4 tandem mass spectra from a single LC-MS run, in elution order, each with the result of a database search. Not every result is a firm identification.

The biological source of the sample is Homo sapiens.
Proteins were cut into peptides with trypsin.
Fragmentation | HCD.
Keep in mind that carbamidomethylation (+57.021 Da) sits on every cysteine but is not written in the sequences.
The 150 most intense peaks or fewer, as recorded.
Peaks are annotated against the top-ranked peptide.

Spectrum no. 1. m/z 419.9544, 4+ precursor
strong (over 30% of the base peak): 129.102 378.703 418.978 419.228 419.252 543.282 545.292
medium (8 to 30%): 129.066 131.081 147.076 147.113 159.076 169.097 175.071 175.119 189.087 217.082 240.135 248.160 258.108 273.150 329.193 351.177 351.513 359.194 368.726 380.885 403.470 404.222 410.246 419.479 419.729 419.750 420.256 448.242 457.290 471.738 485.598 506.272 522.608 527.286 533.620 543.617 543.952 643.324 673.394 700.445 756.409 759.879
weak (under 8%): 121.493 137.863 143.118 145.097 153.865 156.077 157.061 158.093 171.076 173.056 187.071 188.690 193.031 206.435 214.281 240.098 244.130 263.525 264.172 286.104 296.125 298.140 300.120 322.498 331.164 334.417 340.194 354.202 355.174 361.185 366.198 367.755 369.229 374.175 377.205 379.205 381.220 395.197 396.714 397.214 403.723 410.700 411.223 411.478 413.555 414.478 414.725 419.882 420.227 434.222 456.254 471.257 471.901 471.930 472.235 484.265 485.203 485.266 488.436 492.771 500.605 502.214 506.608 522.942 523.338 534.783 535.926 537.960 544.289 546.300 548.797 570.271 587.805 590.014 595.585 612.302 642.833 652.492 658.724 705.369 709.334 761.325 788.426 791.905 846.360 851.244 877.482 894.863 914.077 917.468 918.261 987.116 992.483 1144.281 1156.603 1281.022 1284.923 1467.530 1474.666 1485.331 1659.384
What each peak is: 147.113 = y1 | 248.160 = y2 | 377.205 = y3 | 448.242 = y4 | 545.292 = y5 | 273.150 = y5^2 | 673.394 = y6 | 788.426 = y7 | 917.468 = y8 | 587.805 = y10^2 | 759.879 = y13^2 | 535.926 = y14^3 | 159.076 = b2 | 129.102 = y1-H2O | 359.194 = y3-H2O | 527.286 = y5-H2O | 1156.603 = y10-H2O | 642.833 = y11-H2O^2 | 643.324 = y11-NH3^2 | 485.203 = b5-H2O | 131.081 = a2 | 298.140 = internal-PAE | 502.214 = internal-EKED | 546.300 = y5+i
Shortlist:
1) ASSQ(deam)QEKEDKPAETK (50%)
2) ASSQQ(deam)EKEDKPAETK (50%)
The doubt is over which residue is modified.
Source protein: LIM domain and actin-binding protein 1 (LIMA1, Q9UHB6)
Location: 512-526

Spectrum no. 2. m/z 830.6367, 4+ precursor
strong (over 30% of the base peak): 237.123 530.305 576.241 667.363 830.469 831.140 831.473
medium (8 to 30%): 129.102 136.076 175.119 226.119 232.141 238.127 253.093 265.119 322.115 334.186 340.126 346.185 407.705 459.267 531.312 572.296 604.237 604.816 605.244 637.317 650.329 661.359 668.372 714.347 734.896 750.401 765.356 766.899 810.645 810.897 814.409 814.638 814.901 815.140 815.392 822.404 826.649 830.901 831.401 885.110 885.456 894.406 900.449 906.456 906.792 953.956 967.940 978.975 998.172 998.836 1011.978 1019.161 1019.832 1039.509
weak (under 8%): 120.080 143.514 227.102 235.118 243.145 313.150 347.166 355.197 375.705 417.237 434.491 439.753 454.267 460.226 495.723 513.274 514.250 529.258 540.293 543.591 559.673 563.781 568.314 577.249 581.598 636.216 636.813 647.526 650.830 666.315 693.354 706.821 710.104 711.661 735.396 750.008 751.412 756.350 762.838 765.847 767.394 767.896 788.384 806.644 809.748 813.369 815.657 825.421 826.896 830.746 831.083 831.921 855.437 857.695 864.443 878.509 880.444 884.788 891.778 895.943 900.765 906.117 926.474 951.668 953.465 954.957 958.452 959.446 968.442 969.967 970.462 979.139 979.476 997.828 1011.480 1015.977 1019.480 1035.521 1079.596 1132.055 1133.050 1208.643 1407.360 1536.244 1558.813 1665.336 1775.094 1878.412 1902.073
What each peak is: 175.119 = y1 | 232.141 = y2 | 346.185 = y3 | 459.267 = y4 | 530.305 = y5 | 667.363 = y6 | 334.186 = y6^2 | 814.409 = y7 | 407.705 = y7^2 | 572.296 = y10^2 | 636.813 = y11^2 | 693.354 = y12^2 | 766.899 = y13^2 | 895.943 = y15^2 | 953.465 = y16^2 | 1132.055 = y19^2 | 906.117 = y23^3 | 1019.161 = y26^3 | 265.119 = b2 | 604.237 = b5 | 958.452 = b8 | 529.258 = b9^2 | 650.329 = b11^2 | 765.356 = b13^2 | 894.406 = b15^2 | 967.940 = b16^2 | 513.274 = y5-NH3 | 375.705 = y7-CH4SO^2 | 878.509 = y8-CH4SO | 1039.509 = y9-NH3 | 540.293 = y10-CH4SO^2 | 563.781 = y10-NH3^2 | 604.816 = y11-CH4SO^2 | 661.359 = y12-CH4SO^2 | 734.896 = y13-CH4SO^2 | 822.404 = y14-H2O^2 | 756.350 = b13-H2O^2 | 1015.977 = b17-NH3^2 | 237.123 = a2 | 568.314 = internal-PEKVN | 120.080 = imm. F | 136.076 = imm. Y | 238.127 = a2+i | 531.312 = y5+i | 605.244 = b5+i | 650.830 = b11^2+i | 668.372 = y6+i | 735.396 = y13-CH4SO^2+i | 767.394 = y13^2+i | 767.896 = y13^2+2i | 968.442 = b16^2+i
Shortlist:
1) TYSDHPEKVNKDDEEFIESNKM(ox)HAINGR (99%)
Error: -1.0 ppm
Explained intensity: 39%
Bond coverage: 18 of 27
Source protein: Ceruloplasmin (CP, P00450)
Location: 937-964
Order taken from the database: T1-Y2, S3-H5, P6-K8, N10-K11, S19-K21

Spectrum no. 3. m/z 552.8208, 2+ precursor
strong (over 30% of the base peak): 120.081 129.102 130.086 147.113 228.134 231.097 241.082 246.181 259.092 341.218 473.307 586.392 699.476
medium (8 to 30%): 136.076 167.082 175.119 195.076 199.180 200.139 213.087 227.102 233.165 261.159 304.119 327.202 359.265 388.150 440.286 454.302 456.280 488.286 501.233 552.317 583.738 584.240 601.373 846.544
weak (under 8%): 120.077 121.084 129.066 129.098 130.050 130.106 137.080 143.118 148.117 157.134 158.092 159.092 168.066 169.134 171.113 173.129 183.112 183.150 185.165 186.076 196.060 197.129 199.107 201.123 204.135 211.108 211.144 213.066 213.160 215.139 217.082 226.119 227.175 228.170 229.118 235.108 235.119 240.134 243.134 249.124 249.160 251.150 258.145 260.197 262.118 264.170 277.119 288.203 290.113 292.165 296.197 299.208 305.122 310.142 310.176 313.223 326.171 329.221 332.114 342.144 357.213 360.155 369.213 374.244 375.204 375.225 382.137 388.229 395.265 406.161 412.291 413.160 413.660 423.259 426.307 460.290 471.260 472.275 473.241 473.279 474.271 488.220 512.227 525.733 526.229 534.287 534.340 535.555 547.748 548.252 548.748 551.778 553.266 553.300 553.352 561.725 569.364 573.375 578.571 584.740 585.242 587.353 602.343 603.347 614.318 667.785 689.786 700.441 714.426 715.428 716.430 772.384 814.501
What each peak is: 147.113 = y1 | 246.181 = y2 | 359.265 = y3 | 473.307 = y4 | 586.392 = y5 | 699.476 = y6 | 846.544 = y7 | 259.092 = b2 | 406.161 = b3 | 129.102 = y1-H2O | 130.086 = y1-NH3 | 228.170 = y2-H2O | 456.280 = y4-NH3 | 569.364 = y5-NH3 | 241.082 = b2-H2O | 388.150 = b3-H2O | 501.233 = b4-H2O | 614.318 = b5-H2O | 231.097 = a2 | 185.165 = internal-LV-CO | 199.180 = internal-LI-CO | 200.139 = internal-IN-CO | 213.160 = internal-LV | 227.175 = internal-LI | 228.134 = internal-IN | 233.165 = internal-FL-CO | 249.124 = internal-EF-CO | 261.159 = internal-FL | 277.119 = internal-EF | 327.202 = internal-NLV | 341.218 = internal-LIN | 374.244 = internal-FLI | 440.286 = internal-INLV | 454.302 = internal-LINL | 488.286 = internal-FLIN | 120.081 = imm. F | 121.084 = imm. F+i | 130.106 = y1-H2O+i | 148.117 = y1+i
Shortlist:
1) Q(deam)EFLINLVK (99%)
Error: +4.0 ppm
Explained intensity: 64%
Bond coverage: 7 of 8
Source protein: Alpha-fetoprotein (AFP, P02771)
Location: 550-558
Order taken from the database: Q1-E2

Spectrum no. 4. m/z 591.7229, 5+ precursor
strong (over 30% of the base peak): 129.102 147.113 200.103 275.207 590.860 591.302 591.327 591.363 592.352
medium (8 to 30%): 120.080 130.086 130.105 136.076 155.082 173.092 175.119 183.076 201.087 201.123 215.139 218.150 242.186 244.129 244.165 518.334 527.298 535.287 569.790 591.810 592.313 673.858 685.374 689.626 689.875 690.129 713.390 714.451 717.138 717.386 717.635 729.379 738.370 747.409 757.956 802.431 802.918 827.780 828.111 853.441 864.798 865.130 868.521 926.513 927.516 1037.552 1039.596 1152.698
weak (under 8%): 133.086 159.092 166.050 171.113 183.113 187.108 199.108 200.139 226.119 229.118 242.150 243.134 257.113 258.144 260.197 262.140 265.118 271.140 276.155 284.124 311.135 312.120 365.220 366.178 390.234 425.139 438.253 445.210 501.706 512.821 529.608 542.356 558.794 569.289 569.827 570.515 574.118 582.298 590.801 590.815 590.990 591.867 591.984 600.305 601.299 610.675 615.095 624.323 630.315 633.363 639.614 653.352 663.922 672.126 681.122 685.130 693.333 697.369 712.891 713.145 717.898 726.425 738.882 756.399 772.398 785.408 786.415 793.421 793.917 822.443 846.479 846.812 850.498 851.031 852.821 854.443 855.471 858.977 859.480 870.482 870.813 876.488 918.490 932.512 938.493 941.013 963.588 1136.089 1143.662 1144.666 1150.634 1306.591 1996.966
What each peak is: 147.113 = y1 | 275.207 = y2 | 390.234 = y3 | 518.334 = y4 | 633.363 = y5 | 747.409 = y6 | 438.253 = y7^2 | 624.323 = y10^2 | 673.858 = y11^2 | 738.370 = y12^2 | 802.431 = y13^2 | 535.287 = y13^3 | 858.977 = y14^2 | 610.675 = y15^3 | 200.103 = b2 | 271.140 = b3 | 129.102 = y1-H2O | 130.086 = y1-NH3 | 187.108 = y3-NH3^2 | 729.379 = y6-H2O | 793.421 = y13-H2O^2 | 183.076 = b2-NH3 | 130.105 = y1-H2O+i | 793.917 = y13-H2O^2+i | 859.480 = y14^2+i
Shortlist:
1) AQAEVDRLLEILKEVENEKNDKDKK (99%)
Error: +2.1 ppm
Explained intensity: 26%
Bond coverage: 15 of 24
Order taken from the database: A1-Q2, E4-E10, E16-E18